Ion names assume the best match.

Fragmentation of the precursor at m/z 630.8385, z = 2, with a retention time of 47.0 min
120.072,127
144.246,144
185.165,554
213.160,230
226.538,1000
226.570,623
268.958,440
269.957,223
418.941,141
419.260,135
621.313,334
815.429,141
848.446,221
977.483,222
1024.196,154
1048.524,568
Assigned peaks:
  621.313 y_5+
  848.446 y_7+ +QV
  977.483 y_8+ +E
  1048.524 y_9+ +A
  213.160 b_2+ +LV
  185.165 a_2+
Match: LVAEQVANFNR - fairly confident
Formula: C55H89N17O17
Monoisotopic mass: 1259.6622 Da
Intensity explained: 41%
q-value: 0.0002
Source protein: Monosaccharide ABC transporter substrate-binding protein, CUT2 family (SAMN02745226_00135, A0A1M7RTK9)
Precursor neutral mass: 1259.662 Da
Stretches of unproven order: L1-V2, Q5-V6, A7-R11

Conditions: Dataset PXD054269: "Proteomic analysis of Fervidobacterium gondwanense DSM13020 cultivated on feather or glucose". Organism: Fervidobacterium gondwanense DSM 13020. The study asks which enzymes thermophilic Fervidobacterium strains use to degrade feather keratin, comparing cells grown on chicken feather or glucose as sole carbon source. This dataset covers the non-keratinolytic strain F. gondwanense DSM 13020, used as a negative control, with both cellular proteome and exoproteome analysed by label-free shotgun proteomics. Sample details: strain: DSM 13020; genome: CP126501. Protease used: trypsin. The peptides were measured on Orbitrap Exploris 480.